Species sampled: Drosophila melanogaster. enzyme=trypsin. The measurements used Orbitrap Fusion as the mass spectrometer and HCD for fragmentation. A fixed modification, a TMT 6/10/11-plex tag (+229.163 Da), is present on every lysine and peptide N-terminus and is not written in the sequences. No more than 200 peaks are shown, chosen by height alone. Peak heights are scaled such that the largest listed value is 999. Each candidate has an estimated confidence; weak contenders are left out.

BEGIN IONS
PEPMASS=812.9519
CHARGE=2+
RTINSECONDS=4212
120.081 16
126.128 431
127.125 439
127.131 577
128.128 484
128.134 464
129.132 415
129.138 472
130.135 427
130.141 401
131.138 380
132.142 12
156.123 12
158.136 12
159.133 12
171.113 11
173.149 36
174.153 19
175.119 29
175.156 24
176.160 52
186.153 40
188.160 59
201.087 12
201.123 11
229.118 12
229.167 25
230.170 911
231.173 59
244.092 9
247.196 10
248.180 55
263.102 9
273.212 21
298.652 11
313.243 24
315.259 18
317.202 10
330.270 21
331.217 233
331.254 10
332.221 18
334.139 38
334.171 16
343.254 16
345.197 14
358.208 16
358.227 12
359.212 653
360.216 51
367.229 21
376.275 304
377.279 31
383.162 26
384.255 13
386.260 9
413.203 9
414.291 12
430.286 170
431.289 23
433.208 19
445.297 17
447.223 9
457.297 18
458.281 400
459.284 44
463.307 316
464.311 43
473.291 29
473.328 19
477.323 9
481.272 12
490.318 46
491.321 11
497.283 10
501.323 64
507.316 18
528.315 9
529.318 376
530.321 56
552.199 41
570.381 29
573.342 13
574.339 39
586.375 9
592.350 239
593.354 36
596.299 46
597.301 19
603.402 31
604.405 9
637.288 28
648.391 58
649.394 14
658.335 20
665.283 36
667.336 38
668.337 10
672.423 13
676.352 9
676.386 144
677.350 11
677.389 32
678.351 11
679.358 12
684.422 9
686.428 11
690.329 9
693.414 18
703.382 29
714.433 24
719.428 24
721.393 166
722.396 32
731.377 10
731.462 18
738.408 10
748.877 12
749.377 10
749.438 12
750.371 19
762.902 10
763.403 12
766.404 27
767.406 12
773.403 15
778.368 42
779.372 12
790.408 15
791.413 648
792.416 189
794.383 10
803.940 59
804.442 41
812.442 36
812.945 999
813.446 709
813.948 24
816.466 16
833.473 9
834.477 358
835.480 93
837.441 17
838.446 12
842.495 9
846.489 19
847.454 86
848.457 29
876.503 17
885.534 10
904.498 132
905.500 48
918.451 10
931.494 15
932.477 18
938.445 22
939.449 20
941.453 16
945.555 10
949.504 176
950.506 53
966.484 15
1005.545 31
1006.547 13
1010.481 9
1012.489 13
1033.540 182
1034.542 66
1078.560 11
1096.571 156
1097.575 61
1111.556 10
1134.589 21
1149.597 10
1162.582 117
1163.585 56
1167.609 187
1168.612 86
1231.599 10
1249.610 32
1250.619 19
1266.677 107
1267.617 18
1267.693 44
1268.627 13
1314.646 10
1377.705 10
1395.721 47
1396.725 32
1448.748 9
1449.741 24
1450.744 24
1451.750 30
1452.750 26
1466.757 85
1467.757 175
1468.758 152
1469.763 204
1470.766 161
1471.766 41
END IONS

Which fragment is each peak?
{"376.275": "y1 +K", "463.307": "y2 +S", "592.350": "y3 +E", "721.393": "y4 +E", "834.477": "y5 +L", "949.504": "y6 +D", "1096.571": "y7 +F", "1167.609": "y8 +A", "1266.677": "y9 +V", "359.212": "b1 +E", "458.281": "b2 +V", "529.318": "b3 +A", "676.386": "b4 +F", "791.413": "b5 +D", "904.498": "b6 +L", "1033.540": "b7 +E", "1162.582": "b8 +E", "1249.610": "b9 +S", "445.297": "y2-H2O", "574.339": "y3-H2O", "703.382": "y4-H2O", "816.466": "y5-H2O", "931.494": "y6-H2O", "932.477": "y6-NH3", "1078.560": "y7-H2O", "1149.597": "y8-H2O", "773.403": "b5-H2O", "1231.599": "b9-H2O", "331.217": "a1", "430.286": "a2", "501.323": "a3", "648.391": "a4", "876.503": "a6", "1005.545": "a7", "1134.589": "a8", "803.940": "precursor-H2O++", "812.945": "precursor++", "171.113": "internal VA", "201.123": "internal DL-CO", "229.118": "internal DL", "263.102": "internal FD", "334.139": "internal AFD", "433.208": "internal VAFD", "447.223": "internal AFDL", "120.081": "imm F", "230.170": "cleaved tag", "126.128": "reporter", "127.125": "reporter", "127.131": "reporter", "128.128": "reporter", "128.134": "reporter", "129.132": "reporter", "129.138": "reporter", "130.135": "reporter", "130.141": "reporter", "131.138": "reporter", "132.142": "reporter 13C", "231.173": "cleaved tag 13C", "332.221": "a1 13C", "360.216": "b1 13C", "377.279": "y1 13C", "431.289": "a2 13C", "459.284": "b2 13C", "464.311": "y2 13C", "530.321": "b3 13C", "593.354": "y3 13C", "649.394": "a4 13C", "677.389": "b4 13C", "722.396": "y4 13C", "792.416": "b5 13C", "804.442": "precursor-H2O++ 13C", "813.446": "precursor++ 13C", "813.948": "precursor++ 13C2", "835.480": "y5 13C", "905.500": "b6 13C", "950.506": "y6 13C", "1006.547": "a7 13C", "1034.542": "b7 13C", "1097.575": "y7 13C", "1163.585": "b8 13C", "1168.612": "y8 13C", "1250.619": "b9 13C"}

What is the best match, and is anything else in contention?
1. EVAFDLEESK (prob. 90%)

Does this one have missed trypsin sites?
It has none.

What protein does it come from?
AMP deaminase (AMPdeam, X2JEY5), residues 453 to 462; the same sequence is also encoded elsewhere (other genes: 2).

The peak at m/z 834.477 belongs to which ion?
For m/z 834.477, the assignment is y5: the last 5 residues (LEESK), charge 1+.